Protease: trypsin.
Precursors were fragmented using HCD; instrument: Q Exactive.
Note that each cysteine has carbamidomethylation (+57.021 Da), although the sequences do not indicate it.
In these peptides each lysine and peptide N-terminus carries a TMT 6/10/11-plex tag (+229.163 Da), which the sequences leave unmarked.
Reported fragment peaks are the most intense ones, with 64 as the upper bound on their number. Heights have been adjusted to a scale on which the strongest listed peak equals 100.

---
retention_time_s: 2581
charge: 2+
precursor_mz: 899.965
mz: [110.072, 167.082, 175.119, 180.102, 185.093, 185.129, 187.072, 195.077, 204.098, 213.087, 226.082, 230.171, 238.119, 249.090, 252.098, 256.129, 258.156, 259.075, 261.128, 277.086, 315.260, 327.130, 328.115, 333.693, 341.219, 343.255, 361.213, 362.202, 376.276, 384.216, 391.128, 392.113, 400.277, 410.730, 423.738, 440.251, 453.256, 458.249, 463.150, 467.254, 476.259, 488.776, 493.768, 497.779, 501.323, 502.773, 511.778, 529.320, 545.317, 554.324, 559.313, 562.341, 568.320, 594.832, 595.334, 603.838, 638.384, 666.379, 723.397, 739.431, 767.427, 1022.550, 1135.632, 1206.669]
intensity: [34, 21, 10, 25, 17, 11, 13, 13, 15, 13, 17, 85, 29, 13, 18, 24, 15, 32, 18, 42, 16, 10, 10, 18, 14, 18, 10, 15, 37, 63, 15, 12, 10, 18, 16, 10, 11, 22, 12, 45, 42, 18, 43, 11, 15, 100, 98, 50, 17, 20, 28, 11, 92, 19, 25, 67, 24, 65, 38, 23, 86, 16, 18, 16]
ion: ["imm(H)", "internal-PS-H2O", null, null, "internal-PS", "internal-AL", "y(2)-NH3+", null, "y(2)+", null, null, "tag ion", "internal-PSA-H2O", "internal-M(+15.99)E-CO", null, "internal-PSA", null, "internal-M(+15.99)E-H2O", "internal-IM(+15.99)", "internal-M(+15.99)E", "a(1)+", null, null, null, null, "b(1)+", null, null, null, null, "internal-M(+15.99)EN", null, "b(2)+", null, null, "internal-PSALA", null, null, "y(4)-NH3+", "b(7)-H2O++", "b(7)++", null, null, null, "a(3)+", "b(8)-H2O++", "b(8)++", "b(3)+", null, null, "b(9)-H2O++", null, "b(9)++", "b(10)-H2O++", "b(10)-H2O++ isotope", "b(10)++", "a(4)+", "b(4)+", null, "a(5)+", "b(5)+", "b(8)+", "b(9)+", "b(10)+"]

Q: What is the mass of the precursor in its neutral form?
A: 1797.915 Da, from (m/z − 1.00728) × 2.

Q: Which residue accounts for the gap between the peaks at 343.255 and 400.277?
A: The spacing comes out at 57.022. That corresponds to glycine (G), residue mass 57.021.

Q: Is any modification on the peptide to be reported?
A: Yes: oxidation on M12.

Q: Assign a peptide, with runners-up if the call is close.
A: IGEHTPSALAIM(+15.99)ENA - 0.99

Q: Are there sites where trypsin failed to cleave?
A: None present.

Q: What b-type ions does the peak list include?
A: b1, b2, b3, b4, b5, b7, b8, b9 and b10.